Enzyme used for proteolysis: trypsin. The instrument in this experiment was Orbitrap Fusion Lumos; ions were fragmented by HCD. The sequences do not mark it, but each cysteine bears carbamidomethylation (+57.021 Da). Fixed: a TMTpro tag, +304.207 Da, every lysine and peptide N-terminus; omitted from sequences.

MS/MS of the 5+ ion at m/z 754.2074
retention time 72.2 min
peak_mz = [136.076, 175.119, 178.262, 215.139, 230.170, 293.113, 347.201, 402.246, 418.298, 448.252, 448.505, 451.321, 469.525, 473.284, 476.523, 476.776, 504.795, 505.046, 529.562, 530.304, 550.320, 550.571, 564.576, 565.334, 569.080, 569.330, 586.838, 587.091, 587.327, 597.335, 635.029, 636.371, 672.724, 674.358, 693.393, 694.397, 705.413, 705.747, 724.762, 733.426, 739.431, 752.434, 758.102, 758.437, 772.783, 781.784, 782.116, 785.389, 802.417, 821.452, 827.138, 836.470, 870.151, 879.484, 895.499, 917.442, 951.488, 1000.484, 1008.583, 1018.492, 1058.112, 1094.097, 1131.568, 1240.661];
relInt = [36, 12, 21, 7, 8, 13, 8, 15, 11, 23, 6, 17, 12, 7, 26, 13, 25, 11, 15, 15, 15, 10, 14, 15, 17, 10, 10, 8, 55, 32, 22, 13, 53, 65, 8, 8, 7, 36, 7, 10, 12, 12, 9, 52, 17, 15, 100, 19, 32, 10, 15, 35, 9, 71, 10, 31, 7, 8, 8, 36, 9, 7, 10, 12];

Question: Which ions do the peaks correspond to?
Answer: immonium Y 136.076, y1 175.119, int IT 215.139, int YE 293.113, y4 402.246, y5 473.284, y6 530.304, y7 587.327, b9^3+ 597.335, b10^3+ 635.029, b11^3+ 672.724, y8 674.358, b12^3+ 705.747, b13^3+ 739.431, b14^3+ 758.437, b15^3+ 782.116, y9-NH3 785.389, y9 802.417, b16^3+ 836.470, b17^3+ 879.484, b9^2+ 895.499, y10 917.442, y11-H2O 1000.484, b11^2+ 1008.583, y11 1018.492, b12^2+ 1058.112, y12 1131.568

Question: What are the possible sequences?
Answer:
1. CLREEIHKDLLVTGAYEITDQSGGAGGLR | very high

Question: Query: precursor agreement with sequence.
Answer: The calculated m/z equals 754.2067; accordingly, the error equals +1.0 ppm.